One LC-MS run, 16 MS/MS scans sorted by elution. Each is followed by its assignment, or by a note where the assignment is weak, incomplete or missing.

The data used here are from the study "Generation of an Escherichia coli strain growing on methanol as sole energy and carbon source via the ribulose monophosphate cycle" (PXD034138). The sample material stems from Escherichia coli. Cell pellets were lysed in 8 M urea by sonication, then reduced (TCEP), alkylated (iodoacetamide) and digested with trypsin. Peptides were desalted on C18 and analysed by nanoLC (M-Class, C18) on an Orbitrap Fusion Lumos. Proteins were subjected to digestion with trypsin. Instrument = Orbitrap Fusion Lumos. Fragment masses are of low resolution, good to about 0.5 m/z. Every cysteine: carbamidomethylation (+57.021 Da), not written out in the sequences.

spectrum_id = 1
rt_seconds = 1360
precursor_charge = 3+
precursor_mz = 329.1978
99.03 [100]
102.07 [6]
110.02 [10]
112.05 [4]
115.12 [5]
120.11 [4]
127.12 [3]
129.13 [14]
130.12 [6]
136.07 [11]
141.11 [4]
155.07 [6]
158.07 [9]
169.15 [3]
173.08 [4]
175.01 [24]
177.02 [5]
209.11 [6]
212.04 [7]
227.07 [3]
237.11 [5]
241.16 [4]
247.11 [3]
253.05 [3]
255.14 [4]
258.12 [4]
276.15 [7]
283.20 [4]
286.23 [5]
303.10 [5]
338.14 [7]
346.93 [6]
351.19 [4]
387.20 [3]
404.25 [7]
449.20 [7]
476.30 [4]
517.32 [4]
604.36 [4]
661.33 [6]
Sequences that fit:
- VPGGASLTRK, 90%
Calculated mass: 984.5716 Da
From protein: Aspartate--tRNA ligase (aspS, Q8XCI7)
Order not shown by the fragments: V1-P2, G3-A5, T8-K10
Fragment annotation:
99.03 → b2^2
129.13 → y1-H2O
404.25 → y3
604.36 → y5
517.32 → y4
169.15 → a2

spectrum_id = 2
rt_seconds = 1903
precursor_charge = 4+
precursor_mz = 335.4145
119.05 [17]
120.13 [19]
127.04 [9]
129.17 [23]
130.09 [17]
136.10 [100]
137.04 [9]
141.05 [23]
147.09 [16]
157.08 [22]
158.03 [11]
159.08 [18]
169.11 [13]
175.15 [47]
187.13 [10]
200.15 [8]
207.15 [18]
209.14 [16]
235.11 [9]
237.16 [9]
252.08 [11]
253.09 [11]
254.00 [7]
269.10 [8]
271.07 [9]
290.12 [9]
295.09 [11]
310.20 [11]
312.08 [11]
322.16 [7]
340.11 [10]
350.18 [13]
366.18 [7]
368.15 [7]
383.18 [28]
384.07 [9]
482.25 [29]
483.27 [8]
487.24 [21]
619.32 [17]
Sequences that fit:
- YADAPAMHVAHR, 99%
Calculated mass: 1337.6299 Da
From protein: Formate-dependent phosphoribosylglycinamide formyltransferase (purT, Q8XCJ9)
Order not shown by the fragments: Y1-A2, A4-M7
Fragment annotation:
136.10 → imm. Y
175.15 → y1
482.25 → y4
383.18 → y3
157.08 → y1-H2O or y2^2
619.32 → y5
350.18 → b3
310.20 → y5^2
312.08 → y2
295.09 → b6^2 or y2-NH3
384.07 → y3 13C
235.11 → b2
483.27 → y4 13C
322.16 → a3
366.18 → y3-NH3

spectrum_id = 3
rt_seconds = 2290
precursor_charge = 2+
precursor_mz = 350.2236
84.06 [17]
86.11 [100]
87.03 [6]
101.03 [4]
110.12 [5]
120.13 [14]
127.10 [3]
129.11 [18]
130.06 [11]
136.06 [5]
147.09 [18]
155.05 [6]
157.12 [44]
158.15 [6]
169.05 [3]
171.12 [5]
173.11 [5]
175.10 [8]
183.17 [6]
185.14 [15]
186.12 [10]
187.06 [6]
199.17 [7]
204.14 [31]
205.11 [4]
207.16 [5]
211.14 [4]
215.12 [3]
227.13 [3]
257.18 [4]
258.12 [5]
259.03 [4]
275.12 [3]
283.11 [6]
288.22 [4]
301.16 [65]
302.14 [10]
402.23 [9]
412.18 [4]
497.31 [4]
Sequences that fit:
- ALLTPGK, 99%
Calculated mass: 698.4327 Da
Order not shown by the fragments: A1-L2
Fragment annotation:
86.11 → imm. L/I
301.16 → y3
157.12 → a2
204.14 → y2
129.11 → y1-H2O
147.09 → y1
185.14 → b2
402.23 → y4
497.31 → y5-H2O

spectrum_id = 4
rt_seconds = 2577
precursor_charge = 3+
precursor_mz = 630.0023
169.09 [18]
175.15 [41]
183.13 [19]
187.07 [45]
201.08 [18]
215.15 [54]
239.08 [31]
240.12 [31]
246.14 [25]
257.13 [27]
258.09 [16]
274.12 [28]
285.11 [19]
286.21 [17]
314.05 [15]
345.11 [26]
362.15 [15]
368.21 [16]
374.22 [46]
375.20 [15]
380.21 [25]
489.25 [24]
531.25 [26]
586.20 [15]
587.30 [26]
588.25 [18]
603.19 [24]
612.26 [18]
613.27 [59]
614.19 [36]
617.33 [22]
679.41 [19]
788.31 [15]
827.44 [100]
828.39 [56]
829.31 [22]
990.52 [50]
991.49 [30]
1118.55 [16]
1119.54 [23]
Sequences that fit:
- VDVAEQQKYPLKDAQR, 99%
Calculated mass: 1886.9850 Da
From protein: Quinone oxidoreductase 1 (qorA, P28304)
Order not shown by the fragments: V1-D2, A4-Q7, P10-L11, A14-Q15
Fragment annotation:
827.44 → y7
828.39 → y7 13C
215.15 → b2
990.52 → y8
374.22 → y3
187.07 → a2
175.15 → y1
991.49 → y8 13C
531.25 → b9^2
489.25 → y4
617.33 → y5
285.11 → y2-H2O
1118.55 → y9
375.20 → y3 13C
788.31 → y13^2
314.05 → b3

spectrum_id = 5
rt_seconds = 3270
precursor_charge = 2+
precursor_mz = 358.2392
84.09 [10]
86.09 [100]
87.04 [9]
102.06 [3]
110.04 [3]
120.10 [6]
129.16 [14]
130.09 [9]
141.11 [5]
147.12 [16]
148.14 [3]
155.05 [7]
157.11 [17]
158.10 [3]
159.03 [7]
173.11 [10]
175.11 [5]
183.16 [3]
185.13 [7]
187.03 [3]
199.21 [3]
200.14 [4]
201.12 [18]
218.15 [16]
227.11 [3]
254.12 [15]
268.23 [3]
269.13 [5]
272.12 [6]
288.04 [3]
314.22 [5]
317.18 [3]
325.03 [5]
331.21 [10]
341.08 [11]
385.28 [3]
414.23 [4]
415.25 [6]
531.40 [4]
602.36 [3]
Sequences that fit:
- LASILAK, 90%
- IASLLAK, 10%
Calculated mass: 714.4640 Da
Order not shown by the fragments: none
Fragment annotation (best match):
201.12 → y2-NH3
157.11 → a2
218.15 → y2
147.12 → y1
254.12 → b3-H2O
129.16 → y1-H2O
331.21 → y3
185.13 → b2
272.12 → b3
314.22 → y3-NH3
200.14 → y2-H2O
531.40 → y5
385.28 → b4
602.36 → y6

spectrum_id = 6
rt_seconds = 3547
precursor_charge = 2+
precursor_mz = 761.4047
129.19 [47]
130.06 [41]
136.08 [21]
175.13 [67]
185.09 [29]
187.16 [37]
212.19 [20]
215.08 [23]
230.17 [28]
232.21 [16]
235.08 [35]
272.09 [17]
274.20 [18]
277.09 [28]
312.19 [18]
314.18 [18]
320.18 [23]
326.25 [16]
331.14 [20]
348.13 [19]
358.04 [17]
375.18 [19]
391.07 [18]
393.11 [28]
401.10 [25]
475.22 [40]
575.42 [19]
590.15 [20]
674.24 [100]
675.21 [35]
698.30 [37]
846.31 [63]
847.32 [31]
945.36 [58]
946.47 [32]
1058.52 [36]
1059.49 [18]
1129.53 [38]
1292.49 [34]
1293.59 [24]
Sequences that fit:
- TKYALVGDVGGTNAR, 99%
Calculated mass: 1520.7947 Da
From protein: Glucokinase (glk, P0A6V9)
Order not shown by the fragments: T1-K2, G7-D8, V9-A14
Fragment annotation:
674.24 → y7
175.13 → y1
846.31 → y9
945.36 → y10
1129.53 → y12
1058.52 → y11
675.21 → y7 13C
1292.49 → y13
946.47 → y10 13C
847.32 → y9 13C
230.17 → b2
393.11 → b3
1293.59 → y13 13C
136.08 → imm. Y
212.19 → b2-H2O
375.18 → b3-H2O
1059.49 → y11 13C

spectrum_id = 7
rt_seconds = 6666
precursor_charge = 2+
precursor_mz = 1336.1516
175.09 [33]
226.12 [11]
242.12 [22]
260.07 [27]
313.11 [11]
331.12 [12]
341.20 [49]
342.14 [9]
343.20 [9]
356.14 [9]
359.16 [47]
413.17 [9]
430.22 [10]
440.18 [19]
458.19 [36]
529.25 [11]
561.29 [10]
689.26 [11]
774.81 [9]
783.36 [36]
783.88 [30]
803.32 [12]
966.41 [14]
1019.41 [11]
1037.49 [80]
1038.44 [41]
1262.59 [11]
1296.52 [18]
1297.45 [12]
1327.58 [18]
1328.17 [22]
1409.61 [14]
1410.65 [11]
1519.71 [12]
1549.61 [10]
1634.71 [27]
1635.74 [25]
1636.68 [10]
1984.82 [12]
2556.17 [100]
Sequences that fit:
- DGSVVVLGYTDRIGSDAYNQGLSER, 99%
Calculated mass: 2670.2885 Da
From protein: Outer membrane protein A (ompA, P0A911)
Order not shown by the fragments: G2-S3, V6-D11, G14-S15, G21-E24
Fragment annotation:
2556.17 → y24
1037.49 → y9
341.20 → b4-H2O
359.16 → b4
1038.44 → y9 13C
783.36 → y14^2
458.19 → b5
175.09 → y1
1634.71 → b16
260.07 → b3
1635.74 → b16 13C
242.12 → b3-H2O
440.18 → b5-H2O
1296.52 → y12
966.41 → y8
1409.61 → y13
803.32 → y7
1297.45 → y12 13C
1519.71 → b15
331.12 → a4
1984.82 → y18-NH3
1262.59 → b12
689.26 → y6
529.25 → a6
1410.65 → y13 13C
1019.41 → y9-H2O
561.29 → y5
430.22 → a5
774.81 → y14-H2O^2 or y14-NH3^2

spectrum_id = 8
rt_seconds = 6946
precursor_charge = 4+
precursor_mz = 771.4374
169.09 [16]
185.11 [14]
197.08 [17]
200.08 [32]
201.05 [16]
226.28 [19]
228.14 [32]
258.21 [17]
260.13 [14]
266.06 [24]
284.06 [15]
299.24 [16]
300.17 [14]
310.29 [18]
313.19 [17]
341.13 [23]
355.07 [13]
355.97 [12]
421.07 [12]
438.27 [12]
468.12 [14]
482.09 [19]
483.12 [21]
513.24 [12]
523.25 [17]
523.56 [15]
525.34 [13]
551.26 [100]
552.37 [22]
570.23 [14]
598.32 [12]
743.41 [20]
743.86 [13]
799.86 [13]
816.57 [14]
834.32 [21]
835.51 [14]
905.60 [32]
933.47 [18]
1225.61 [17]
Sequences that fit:
- RALPLPVSVPSHCALMKPAADKLAVELAK, 90%
Calculated mass: 3081.7195 Da
From protein: Malonyl CoA-acyl carrier protein transacylase (fabD, Q8X8I7)
Order not shown by the fragments: R1-A2, P6-V9, P10-A14, L15-K17, P18-K22, L23-K29
Fragment annotation:
551.26 → b5
200.08 → a2 or y2-H2O
228.14 → b2
341.13 → b3
552.37 → b5 13C
743.41 → y7
933.47 → b9
523.25 → a5
313.19 → a3
1225.61 → y12
743.86 → b14^2
799.86 → b15^2 or y15^2
438.27 → b4

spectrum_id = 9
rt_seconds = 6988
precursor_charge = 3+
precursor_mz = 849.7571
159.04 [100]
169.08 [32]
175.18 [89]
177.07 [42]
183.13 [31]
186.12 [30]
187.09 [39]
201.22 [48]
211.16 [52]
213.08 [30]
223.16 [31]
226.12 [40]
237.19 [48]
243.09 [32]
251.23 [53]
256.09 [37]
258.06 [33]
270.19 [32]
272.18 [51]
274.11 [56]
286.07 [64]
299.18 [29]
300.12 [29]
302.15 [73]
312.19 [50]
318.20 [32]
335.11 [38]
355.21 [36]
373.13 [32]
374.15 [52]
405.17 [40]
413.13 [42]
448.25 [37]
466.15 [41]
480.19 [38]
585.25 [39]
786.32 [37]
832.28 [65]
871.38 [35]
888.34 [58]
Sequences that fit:
- VADWLGKNYLQNQEGFVHICR, 90%
Calculated mass: 2546.2489 Da
From protein: Homoserine kinase (thrB, Q8XA82)
Order not shown by the fragments: V1-D3, W4-N8, Y9-E14, G15-H18
Fragment annotation:
159.04 → imm. W
175.18 → y1
832.28 → y13^2
286.07 → b3
888.34 → y7
585.25 → y4 or b5
335.11 → y2
448.25 → y3
258.06 → a3

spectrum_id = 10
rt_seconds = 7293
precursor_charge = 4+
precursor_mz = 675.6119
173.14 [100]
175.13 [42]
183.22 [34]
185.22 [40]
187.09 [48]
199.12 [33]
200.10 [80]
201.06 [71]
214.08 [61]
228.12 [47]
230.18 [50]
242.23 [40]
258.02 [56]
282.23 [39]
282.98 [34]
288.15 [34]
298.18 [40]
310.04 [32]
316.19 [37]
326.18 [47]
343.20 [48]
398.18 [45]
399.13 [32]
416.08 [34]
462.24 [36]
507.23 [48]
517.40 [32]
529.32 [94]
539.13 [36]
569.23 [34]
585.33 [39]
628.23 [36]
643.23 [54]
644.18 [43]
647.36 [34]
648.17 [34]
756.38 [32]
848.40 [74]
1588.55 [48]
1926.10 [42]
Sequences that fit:
- ALRGLEVGATGFDPKVSLDDPEALTK, 60%
- none of these, 40%
Fragment annotation:
200.10 → b4^2
643.23 → b19^3
398.18 → b4
185.22 → b2

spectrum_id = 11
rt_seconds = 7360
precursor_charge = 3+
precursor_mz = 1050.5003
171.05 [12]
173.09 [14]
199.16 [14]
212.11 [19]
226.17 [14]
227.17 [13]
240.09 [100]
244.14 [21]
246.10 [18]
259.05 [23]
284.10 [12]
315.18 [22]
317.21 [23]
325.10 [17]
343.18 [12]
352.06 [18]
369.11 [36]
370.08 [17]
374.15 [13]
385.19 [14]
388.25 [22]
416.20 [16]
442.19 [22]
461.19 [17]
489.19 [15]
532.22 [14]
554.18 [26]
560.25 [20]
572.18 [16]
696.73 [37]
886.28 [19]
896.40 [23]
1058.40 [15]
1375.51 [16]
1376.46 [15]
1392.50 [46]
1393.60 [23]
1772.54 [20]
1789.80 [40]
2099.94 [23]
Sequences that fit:
- (pyro)-QQEEPEHFRLDYFSVQSGSNDIATAAVK, 90%
Calculated mass: 3148.4738 Da
From protein: 2-isopropylmalate synthase (leuA, Q8X9Z8)
Order not shown by the fragments: Q1-Q2, E4-D11, Y12-S14, V15-I22, V27-K28
Fragment annotation:
240.09 → b2
1392.50 → b11
1789.80 → b14
696.73 → b11^2
369.11 → b3
317.21 → y3
1393.60 → b11 13C
388.25 → y4
560.25 → y6
886.28 → b14-H2O^2
212.11 → a2
352.06 → b3-NH3
246.10 → y2
1375.51 → b11-NH3
1376.46 → b11-NH3 13C
489.19 → y5

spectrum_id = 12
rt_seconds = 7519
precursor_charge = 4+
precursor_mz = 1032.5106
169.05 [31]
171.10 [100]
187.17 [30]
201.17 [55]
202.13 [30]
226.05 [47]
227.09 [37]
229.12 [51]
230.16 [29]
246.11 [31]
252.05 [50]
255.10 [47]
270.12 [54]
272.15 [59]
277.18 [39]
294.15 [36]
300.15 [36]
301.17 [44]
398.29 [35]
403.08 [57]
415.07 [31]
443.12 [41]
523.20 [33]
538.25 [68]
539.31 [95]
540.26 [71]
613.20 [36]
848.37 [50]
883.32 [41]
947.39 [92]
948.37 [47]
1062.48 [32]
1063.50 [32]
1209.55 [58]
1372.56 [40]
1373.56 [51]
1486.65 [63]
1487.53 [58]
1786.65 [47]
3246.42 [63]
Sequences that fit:
- AVVEALKRYPEVNASIDGDDVVYHNYFDVSMAVSTPR, 90%
Calculated mass: 4126.0106 Da
From protein: Dihydrolipoyllysine-residue succinyltransferase component of 2-oxoglutarate dehydrogenase complex (sucB, P0AFG7)
Order not shown by the fragments: A1-V2, E4-V22, Y23-H24, S30-S34, P36-R37
Fragment annotation:
171.10 → b2
947.39 → y9
1486.65 → y13
272.15 → y2
1487.53 → y13 13C
1209.55 → y11
270.12 → b3
252.05 → b3-H2O
848.37 → y8
948.37 → y9 13C
255.10 → y2-NH3
1786.65 → y15
443.12 → y4-NH3
1372.56 → y12
1062.48 → y10
187.17 → y3^2

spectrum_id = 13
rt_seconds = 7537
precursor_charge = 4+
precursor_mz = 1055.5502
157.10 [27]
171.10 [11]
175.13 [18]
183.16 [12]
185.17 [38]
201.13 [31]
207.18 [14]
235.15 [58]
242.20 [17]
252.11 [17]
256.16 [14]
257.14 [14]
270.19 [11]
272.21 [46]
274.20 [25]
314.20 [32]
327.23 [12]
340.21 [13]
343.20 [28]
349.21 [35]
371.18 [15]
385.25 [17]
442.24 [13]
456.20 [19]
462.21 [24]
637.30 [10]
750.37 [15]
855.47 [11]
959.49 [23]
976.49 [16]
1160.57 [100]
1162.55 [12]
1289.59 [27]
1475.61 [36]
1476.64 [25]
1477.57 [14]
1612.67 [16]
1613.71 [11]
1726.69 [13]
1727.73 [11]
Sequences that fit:
- IAEAAVVGIPHNIKGQAIYAYVTLNHGEEPSPELYAEVR, 90%
Calculated mass: 4218.1750 Da
From protein: Acetyl-coenzyme A synthetase (acs, Q8X5T5)
Order not shown by the fragments: I1-A2, V6-L24, G27-E28, P30-S31, P32-E33, Y35-E37
Fragment annotation:
1160.57 → y10
185.17 → b2
1475.61 → y13
314.20 → b3
157.10 → a2 or y1-H2O
1289.59 → y11
1476.64 → y13 13C
274.20 → y2
959.49 → y8-NH3
456.20 → b5
175.13 → y1
385.25 → b4
1612.67 → y14
976.49 → y8
750.37 → y6
257.14 → y2-NH3
256.16 → y2-H2O
1726.69 → y15
1613.71 → y14 13C
1727.73 → y15 13C
637.30 → y5

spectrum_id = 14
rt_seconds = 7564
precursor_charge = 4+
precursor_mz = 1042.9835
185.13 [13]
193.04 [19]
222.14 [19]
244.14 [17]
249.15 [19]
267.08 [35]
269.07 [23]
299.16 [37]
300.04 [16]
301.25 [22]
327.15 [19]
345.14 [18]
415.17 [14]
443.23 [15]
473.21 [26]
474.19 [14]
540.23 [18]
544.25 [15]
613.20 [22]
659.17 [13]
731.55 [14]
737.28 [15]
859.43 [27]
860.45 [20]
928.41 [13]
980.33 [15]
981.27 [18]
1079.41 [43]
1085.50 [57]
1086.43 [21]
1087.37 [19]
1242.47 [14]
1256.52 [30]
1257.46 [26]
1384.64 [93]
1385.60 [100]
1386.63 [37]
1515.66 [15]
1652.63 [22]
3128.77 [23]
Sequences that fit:
- MYGEKQENVYYYITTLNENYHMPAMPEGAEEGIRK, 90%
Calculated mass: 4167.9016 Da
From protein: Pyruvate dehydrogenase E1 component (aceE, P0AFG9)
Order not shown by the fragments: M1-Q6, E7-N8, Y11-Y20, P23-M25, P26-E27, G28-E31, G32-K35
Fragment annotation:
1385.60 → y13 13C
1384.64 → y13
1085.50 → y10
1079.41 → b9
267.08 → a2
859.43 → y8
473.21 → y4
1652.63 → y15
1086.43 → y10 13C
540.23 → b9^2
1515.66 → y14
980.33 → b8
737.28 → b6
1242.47 → b10

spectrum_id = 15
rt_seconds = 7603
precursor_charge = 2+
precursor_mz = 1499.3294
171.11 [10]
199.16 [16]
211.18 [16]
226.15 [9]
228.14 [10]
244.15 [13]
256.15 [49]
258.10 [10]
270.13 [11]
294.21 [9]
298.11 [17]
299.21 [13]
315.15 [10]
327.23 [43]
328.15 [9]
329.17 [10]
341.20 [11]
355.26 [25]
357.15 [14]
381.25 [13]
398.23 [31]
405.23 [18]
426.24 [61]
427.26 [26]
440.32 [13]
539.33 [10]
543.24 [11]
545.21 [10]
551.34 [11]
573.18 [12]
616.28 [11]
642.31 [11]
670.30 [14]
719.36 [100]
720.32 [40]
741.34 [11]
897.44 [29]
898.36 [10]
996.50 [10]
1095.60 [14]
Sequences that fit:
- GVVVAIDKDVVLVDAGLKSESAIPAEQFK, 90%
Calculated mass: 2996.6434 Da
From protein: Small ribosomal subunit protein bS1 (rpsA, P0AG69)
Order not shown by the fragments: G1-V3, D7-D9, L12-I23, P24-A25, E26-Q27, F28-K29
Fragment annotation:
719.36 → y6
426.24 → b5
256.15 → b3
327.23 → a4
720.32 → y6 13C
398.23 → a5
897.44 → b9
355.26 → b4
405.23 → y3-NH3
1095.60 → b11
551.34 → y4
996.50 → b10
228.14 → a3
898.36 → b9 13C
539.33 → b6
294.21 → y2

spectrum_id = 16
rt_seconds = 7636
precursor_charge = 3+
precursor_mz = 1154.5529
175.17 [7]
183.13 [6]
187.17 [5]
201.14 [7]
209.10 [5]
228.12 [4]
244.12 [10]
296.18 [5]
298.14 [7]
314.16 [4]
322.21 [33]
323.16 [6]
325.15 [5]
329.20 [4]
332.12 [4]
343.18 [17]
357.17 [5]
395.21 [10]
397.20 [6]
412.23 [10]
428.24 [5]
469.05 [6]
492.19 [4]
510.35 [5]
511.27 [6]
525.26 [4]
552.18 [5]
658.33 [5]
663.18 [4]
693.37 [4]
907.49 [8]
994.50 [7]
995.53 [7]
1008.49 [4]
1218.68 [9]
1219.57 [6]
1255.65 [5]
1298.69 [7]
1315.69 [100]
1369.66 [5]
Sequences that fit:
- VGADISVVGYDDTEDSSCYIPPLTTIKQDFR, 90%
Calculated mass: 3460.6344 Da
From protein: Lactose operon repressor (lacI, P03023)
Order not shown by the fragments: V1-A3, I5-I20, P22-T24, T25-I26, K27-D29
Fragment annotation:
1315.69 → y11
322.21 → y2
343.18 → b4
395.21 → y6-H2O^2 or y6-NH3^2
1218.68 → y10
907.49 → y7
175.17 → y1
1298.69 → y11-NH3
1219.57 → y10 13C
325.15 → b4-H2O
428.24 → a5
658.33 → y11^2
693.37 → y5
228.12 → b3
525.26 → b6-H2O